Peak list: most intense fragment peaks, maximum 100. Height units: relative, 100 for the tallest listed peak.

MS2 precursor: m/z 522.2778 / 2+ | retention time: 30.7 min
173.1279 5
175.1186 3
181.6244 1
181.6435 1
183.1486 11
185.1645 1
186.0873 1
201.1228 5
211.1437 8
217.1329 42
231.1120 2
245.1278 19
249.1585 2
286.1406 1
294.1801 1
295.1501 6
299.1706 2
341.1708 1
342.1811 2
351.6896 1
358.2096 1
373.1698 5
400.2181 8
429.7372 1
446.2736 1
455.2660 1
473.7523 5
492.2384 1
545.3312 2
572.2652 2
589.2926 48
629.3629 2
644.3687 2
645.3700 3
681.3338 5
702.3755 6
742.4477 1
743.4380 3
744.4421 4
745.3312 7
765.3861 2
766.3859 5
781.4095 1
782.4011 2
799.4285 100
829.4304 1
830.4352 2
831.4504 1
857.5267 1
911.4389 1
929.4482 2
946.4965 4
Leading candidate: PFPLPSTER - firm, 99%
Molecular formula: C48H74N12O14
Intensity explained: 78%
Bond coverage: 6 of 8
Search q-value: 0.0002
From protein: Accumulation of dyads protein 2 (ADY2, P25613)
Protein's organism: Saccharomyces cerevisiae
Residues the ladder does not order: S6-E8
Identified fragments: 175.1186 -> y_1, 183.1486 -> int(PL-CO), 211.1437 -> int(PL), 217.1329 -> a_2, 245.1278 -> b_2, 286.1406 -> int(PST), 295.1501 -> y_5 2+, 342.1811 -> b_3, 351.6896 -> y_6 2+, 358.2096 -> int(FPL), 400.2181 -> y_7 2+, 455.2660 -> b_4, 473.7523 -> y_8 2+, 492.2384 -> y_4, 572.2652 -> y_5-NH3, 589.2926 -> y_5, 702.3755 -> y_6, 782.4011 -> y_7-NH3, 799.4285 -> y_7, 946.4965 -> y_8

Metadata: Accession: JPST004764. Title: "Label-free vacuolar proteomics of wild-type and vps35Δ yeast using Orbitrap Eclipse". Organism: Saccharomyces cerevisiae. Vacuole isolation from stationary-phase cells; digestion with the Preomics iST kit; label-free DDA on an Orbitrap Eclipse with FAIMS (-45/-65 V); Proteome Discoverer search against UniProt yeast, 1% FDR. Sample conditions: strain: BY4741; material: isolated vacuoles; genotype: vps35 deletion; time: stationary phase. The enzyme used for digestion was trypsin. The fragmentation method was HCD, and the measurements were made on Orbitrap Eclipse.